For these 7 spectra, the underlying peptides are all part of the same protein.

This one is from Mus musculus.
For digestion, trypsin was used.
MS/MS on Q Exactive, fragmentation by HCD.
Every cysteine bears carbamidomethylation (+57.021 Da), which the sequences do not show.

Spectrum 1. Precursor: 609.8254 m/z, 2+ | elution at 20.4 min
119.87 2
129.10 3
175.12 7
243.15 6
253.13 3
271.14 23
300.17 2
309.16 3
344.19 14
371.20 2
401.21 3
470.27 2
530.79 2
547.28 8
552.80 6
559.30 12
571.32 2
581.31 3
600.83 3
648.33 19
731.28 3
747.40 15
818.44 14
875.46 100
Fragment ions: 175.12 (y1); 300.17 (internal K(gg)G); 344.19 (b2); 371.20 (internal K(gg)GA); 401.21 (b3); 470.27 (internal K(gg)GAV); 547.28 (y5); 559.30 (y10²⁺); 571.32 (b5); 600.83 (precursor-H2O²⁺); 648.33 (y6); 747.40 (y7); 818.44 (y8); 875.46 (y9)
Top candidate: TK(gg)GAVTGSVER
Certainty: very strong

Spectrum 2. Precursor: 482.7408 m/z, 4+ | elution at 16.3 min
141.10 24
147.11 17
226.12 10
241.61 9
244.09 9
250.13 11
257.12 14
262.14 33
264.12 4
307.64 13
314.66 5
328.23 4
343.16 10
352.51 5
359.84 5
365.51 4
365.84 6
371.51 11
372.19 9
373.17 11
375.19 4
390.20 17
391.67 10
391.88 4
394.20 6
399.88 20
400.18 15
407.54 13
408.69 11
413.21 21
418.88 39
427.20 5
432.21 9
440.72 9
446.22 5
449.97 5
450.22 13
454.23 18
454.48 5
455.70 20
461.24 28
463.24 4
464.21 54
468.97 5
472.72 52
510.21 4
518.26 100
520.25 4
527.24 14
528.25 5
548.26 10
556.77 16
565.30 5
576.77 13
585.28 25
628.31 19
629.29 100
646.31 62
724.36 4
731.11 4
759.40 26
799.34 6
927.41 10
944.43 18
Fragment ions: 147.11 (y1); 226.12 (b2-NH3); 244.09 (internal QD); 257.12 (internal QGA); 262.14 (y2); 264.12 (b4²⁺); 307.64 (b5²⁺); 314.66 (y6-H2O²⁺); 343.16 (b6²⁺); 372.19 (y3-H2O); 373.17 (y3-NH3); 391.67 (b7-NH3²⁺); 400.18 (b7²⁺); 455.70 (b8-NH3²⁺); 461.24 (y4); 463.24 (b4-CH4SO); 464.21 (b8²⁺); 510.21 (b4-NH3); 518.26 (y5); 527.24 (b4); 565.30 (y9²⁺); 576.77 (b9-NH3²⁺); 585.28 (b9²⁺); 628.31 (y6-H2O); 629.29 (y6-NH3); 646.31 (y6); 759.40 (y7); 927.41 (b8)
Top candidate: KNM(ox)HSANQK(gg)IQGAQDK
Certainty: very strong

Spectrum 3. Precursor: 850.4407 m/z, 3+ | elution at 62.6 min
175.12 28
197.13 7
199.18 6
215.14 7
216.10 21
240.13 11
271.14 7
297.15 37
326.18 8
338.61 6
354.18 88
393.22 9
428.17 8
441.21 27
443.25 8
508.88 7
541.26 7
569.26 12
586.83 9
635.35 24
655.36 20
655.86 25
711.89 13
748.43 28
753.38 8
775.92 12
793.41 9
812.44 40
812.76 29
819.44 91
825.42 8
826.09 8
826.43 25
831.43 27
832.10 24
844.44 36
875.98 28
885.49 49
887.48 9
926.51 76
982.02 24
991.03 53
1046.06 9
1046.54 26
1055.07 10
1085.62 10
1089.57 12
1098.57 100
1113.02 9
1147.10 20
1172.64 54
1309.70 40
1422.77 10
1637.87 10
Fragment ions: 175.12 (y1); 197.13 (internal TI-H2O); 215.14 (internal TI); 216.10 (internal SQ); 326.18 (a2); 354.18 (b2); 393.22 (y3); 441.21 (b3); 443.25 (y7²⁺); 569.26 (b4); 586.83 (y10²⁺); 635.35 (y5); 655.36 (y11²⁺); 655.86 (y11²⁺ iso1); 711.89 (y12²⁺); 748.43 (y6); 775.92 (y13²⁺); 819.44 (y14²⁺); 844.44 (precursor-H2O³⁺); 875.98 (y15²⁺); 885.49 (y7); 926.51 (y16²⁺); 982.02 (y17-H2O²⁺); 991.03 (y17²⁺); 1046.06 (y18-H2O²⁺); 1046.54 (y18-NH3²⁺); 1055.07 (y18²⁺); 1085.62 (y9); 1089.57 (y19-H2O²⁺); 1098.57 (y19²⁺); 1172.64 (y10); 1309.70 (y11); 1422.77 (y12); 1637.87 (y14)
Top candidate: (pyro)-QK(gg)SQETISQLHSTVHLIEFAR
Certainty: very strong

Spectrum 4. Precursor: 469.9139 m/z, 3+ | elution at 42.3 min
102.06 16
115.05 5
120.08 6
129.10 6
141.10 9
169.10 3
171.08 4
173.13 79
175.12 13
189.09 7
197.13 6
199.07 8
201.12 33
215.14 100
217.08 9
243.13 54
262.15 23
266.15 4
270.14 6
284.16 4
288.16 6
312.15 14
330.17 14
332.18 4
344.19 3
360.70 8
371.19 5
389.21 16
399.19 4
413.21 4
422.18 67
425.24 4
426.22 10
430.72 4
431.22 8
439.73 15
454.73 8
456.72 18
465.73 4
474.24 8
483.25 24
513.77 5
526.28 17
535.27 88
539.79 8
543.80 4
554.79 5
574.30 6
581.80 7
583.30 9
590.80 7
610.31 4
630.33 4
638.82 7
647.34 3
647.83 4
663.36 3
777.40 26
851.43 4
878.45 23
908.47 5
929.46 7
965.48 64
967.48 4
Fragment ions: 102.06 (Imm-E); 171.08 (internal ST-H2O); 173.13 (internal SL-CO); 175.12 (y1); 189.09 (internal ST); 199.07 (internal ES-H2O); 201.12 (internal SL); 215.14 (a2); 217.08 (internal ES); 243.13 (b2); 262.15 (y2); 270.14 (internal SLS-H2O); 288.16 (internal SLS); 312.15 (b3-H2O); 330.17 (b3); 344.19 (internal TK(gg)); 389.21 (y5²⁺); 413.21 (internal STK(gg)-H2O); 422.18 (y3); 425.24 (b4-H2O); 430.72 (y6-H2O²⁺); 431.22 (internal STK(gg)); 439.73 (y6²⁺); 474.24 (y7-H2O²⁺); 483.25 (y7²⁺); 535.27 (y4); 539.79 (y8²⁺); 574.30 (y9-H2O²⁺); 583.30 (y9²⁺); 638.82 (y10-H2O²⁺); 647.83 (y10²⁺); 777.40 (y5); 878.45 (y6); 965.48 (y7)
Top candidate: LESLSTK(gg)LCSR
Certainty: very strong

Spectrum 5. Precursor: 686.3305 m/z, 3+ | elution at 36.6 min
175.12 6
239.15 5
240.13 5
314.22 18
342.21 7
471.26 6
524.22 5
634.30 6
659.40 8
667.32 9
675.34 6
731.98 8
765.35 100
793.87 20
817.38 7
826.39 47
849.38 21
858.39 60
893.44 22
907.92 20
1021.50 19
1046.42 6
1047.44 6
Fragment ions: 175.12 (y1); 314.22 (a2); 342.21 (b2); 471.26 (b3); 634.30 (y10²⁺); 675.34 (b5); 765.35 (y6); 793.87 (y13²⁺); 826.39 (y14-CH4SO²⁺); 849.38 (y14-H2O²⁺); 858.39 (y14²⁺); 893.44 (y7); 907.92 (y15²⁺); 1021.50 (y8)
Top candidate: K(gg)VEGFDM(ox)VQKPSNYER
Certainty: very strong

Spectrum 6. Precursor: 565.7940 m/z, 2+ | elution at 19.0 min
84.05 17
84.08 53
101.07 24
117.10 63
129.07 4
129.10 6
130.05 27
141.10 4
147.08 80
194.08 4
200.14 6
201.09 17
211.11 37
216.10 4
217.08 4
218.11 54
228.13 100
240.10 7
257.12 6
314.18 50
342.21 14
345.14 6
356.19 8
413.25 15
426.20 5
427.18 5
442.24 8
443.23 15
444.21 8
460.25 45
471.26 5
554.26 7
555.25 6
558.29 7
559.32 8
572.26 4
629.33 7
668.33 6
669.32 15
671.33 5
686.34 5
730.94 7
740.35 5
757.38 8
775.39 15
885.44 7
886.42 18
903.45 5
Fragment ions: 84.05 (Imm-E-H2O); 101.07 (Imm-Q); 129.07 (y1-H2O); 130.05 (y1-NH3); 147.08 (y1); 200.14 (a2); 201.09 (y2-NH3); 211.11 (b2-NH3); 216.10 (internal QS); 217.08 (internal SE); 218.11 (y2); 228.13 (b2); 257.12 (internal QQ); 314.18 (internal K(gg)A); 342.21 (internal VK(gg)); 345.14 (internal QSE); 356.19 (b3); 413.25 (internal VK(gg)A); 426.20 (b4-NH3); 442.24 (y3-H2O); 443.23 (b4); 444.21 (internal QSEV); 460.25 (y3); 554.26 (b5-H2O); 555.25 (b5-NH3); 558.29 (internal SEVK(gg)); 559.32 (y4); 572.26 (b5); 671.33 (b6); 757.38 (y6-H2O); 775.39 (y6); 885.44 (y7-H2O); 886.42 (y7-NH3); 903.45 (y7)
Top candidate: VQQSEVK(gg)AQ
Certainty: very strong

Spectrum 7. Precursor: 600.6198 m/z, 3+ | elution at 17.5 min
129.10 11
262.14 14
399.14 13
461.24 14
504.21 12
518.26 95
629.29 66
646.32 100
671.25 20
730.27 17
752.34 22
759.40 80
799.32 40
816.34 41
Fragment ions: 129.10 (y1-H2O); 262.14 (y2); 399.14 (b3); 461.24 (y4); 518.26 (y5); 629.29 (y6-NH3); 646.32 (y6); 671.25 (b6); 759.40 (y7); 799.32 (b7)
Top candidate: NM(ox)HSANQK(gg)IQGAQDK
Certainty: very strong

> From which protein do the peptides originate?
Perilipin-2 (Plin2, P43883).

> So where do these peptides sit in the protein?
TKGAVTGSVER (141-151), KVEGFDMVQKPSNYER (202-217), LESLSTKLCSR (218-228), QKSQETISQLHSTVHLIEFAR (242-262), KNMHSANQKIQGAQDK (263-278), NMHSANQKIQGAQDK (264-278), VQQSEVKAQ (417-425).

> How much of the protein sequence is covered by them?
They account for 84 of the protein's 425 residues (20%).